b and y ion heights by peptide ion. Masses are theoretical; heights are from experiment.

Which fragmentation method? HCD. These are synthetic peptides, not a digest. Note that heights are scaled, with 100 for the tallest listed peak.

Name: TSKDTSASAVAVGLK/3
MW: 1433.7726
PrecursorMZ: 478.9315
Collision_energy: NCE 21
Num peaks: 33
147.113 5 y1
189.087 5 b2
244.166 1 y5++
260.197 2 y2
293.700 19 y6++
310.648 4 b6++
317.218 15 y3
329.218 10 y7++
346.167 12 b7++
372.734 24 y8++
389.682 24 b8++
408.253 5 y9++
416.287 27 y4
425.201 21 b9++
432.209 2 b4
474.735 19 b10++
487.324 97 y5
510.254 9 b11++
533.257 2 b5
559.788 2 b12++
586.392 100 y6
588.299 2 b13++
620.289 17 b6
623.854 6 y13++
657.429 45 y7
667.370 5 y14++
691.326 29 b7
744.461 45 y8
778.358 13 b8
815.499 6 y9
849.395 30 b9
948.463 1 b10
1019.500 2 b11

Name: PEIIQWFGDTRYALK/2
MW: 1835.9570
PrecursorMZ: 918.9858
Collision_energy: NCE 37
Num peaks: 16
147.113 8 y1
227.103 100 b2
260.197 3 y2
331.234 1 y3
340.187 59 b3
453.271 9 b4
581.329 4 b5
650.398 2 y5
751.446 53 y6
866.473 1 y7
923.495 12 y8
1070.563 25 y9
1256.642 31 y10
1384.701 19 y11
1497.785 12 y12
1610.869 5 y13

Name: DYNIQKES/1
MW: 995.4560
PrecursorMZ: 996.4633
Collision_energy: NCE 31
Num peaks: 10
279.098 30 b2
363.187 33 y3
393.140 100 b3
491.246 19 y4
506.225 35 b4
604.330 7 y5
634.283 6 b5
718.373 4 y6
881.436 6 y7
891.421 28 b7

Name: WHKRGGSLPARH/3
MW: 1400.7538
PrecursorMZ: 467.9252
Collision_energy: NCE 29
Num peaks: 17
156.077 9 y1
240.638 19 y4++
304.674 1 b4++
312.178 1 y2
324.146 23 b2
369.206 3 y7++
383.215 4 y3
405.212 3 b7++
461.754 19 b8++
475.768 8 y9++
480.268 51 y4
539.815 100 y10++
608.342 66 b4
623.849 6 b11++
737.405 2 y7
794.427 2 y8
922.501 5 b8

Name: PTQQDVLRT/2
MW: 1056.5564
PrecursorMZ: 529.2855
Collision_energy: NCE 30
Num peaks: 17
120.066 5 y1
199.108 49 b2
276.167 21 y2
327.166 14 b3
389.251 27 y3
430.235 14 y7++
455.225 10 b4
469.756 30 b8++
480.759 15 y8++
488.319 33 y4
570.252 13 b5
603.346 48 y5
669.320 4 b6
731.405 76 y6
782.404 3 b7
859.463 100 y7
960.511 81 y8

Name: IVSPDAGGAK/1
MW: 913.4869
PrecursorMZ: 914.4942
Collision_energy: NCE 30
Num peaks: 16
147.113 2 y1
213.160 3 b2
218.150 2 y2
275.171 9 y3
300.192 4 b3
332.193 28 y4
403.230 56 y5
512.271 2 b5
518.257 6 y6
583.309 4 b6
615.310 100 y7
640.330 3 b7
697.352 4 b8
702.342 78 y8
768.389 7 b9
801.410 9 y9

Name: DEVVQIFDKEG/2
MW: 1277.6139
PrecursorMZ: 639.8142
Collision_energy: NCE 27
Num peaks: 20
205.082 3 y2
245.077 100 b2
298.140 2 y5++
333.177 14 y3
344.145 85 b3
418.711 3 y7++
443.214 25 b4
448.204 15 y4
468.245 3 y8++
517.779 2 y9++
571.272 11 b5
595.272 36 y5
684.356 15 b6
708.356 33 y6
831.425 3 b7
836.415 43 y7
935.483 53 y8
946.452 4 b8
1034.552 18 y9
1074.547 4 b9

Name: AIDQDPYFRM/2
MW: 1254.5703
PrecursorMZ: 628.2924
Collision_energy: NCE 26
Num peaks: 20
150.058 2 y1
185.128 27 b2
300.155 15 b3
306.159 12 y2
357.176 4 y5++
428.214 5 b4
453.228 6 y3
478.718 3 y7++
536.232 9 y8++
543.241 21 b5
553.767 4 b9++
592.774 5 y9++
616.291 5 y4
713.344 100 y5
803.357 2 b7
828.371 38 y6
950.425 3 b8
956.429 19 y7
1071.456 81 y8
1106.526 1 b9

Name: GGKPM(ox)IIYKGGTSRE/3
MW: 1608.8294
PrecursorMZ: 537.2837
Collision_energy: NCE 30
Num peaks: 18
243.145 5 b3
367.693 7 y7++
449.225 7 y8++
487.233 2 b5
505.767 4 y9++
531.294 7 b10++
549.263 5 y5
562.309 4 y10++
600.317 11 b6
606.284 53 y6
635.827 5 y11++
684.353 100 y12++
713.401 11 b7
734.379 14 y7
748.401 2 y13++
876.465 11 b8
897.442 12 y8
1010.527 4 y9

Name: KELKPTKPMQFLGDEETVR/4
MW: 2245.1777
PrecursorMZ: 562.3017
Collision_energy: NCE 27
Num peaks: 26
175.119 14 y1
274.187 7 y2
371.229 5 b3
374.677 3 y6++
375.235 27 y3
403.188 4 y7++
413.263 2 b7++
443.585 14 b11+++
459.730 6 y8++
481.279 11 b12+++
499.324 8 b4
504.278 31 y4
527.310 3 b9++
538.629 15 b14+++
581.643 5 b15+++
591.339 12 b10++
633.320 24 y5
664.873 45 b11++
721.415 9 b12++
748.347 16 y6
749.926 9 b13++
805.369 100 y7
807.440 16 b14++
871.961 11 b15++
918.453 9 y8
1065.521 3 y9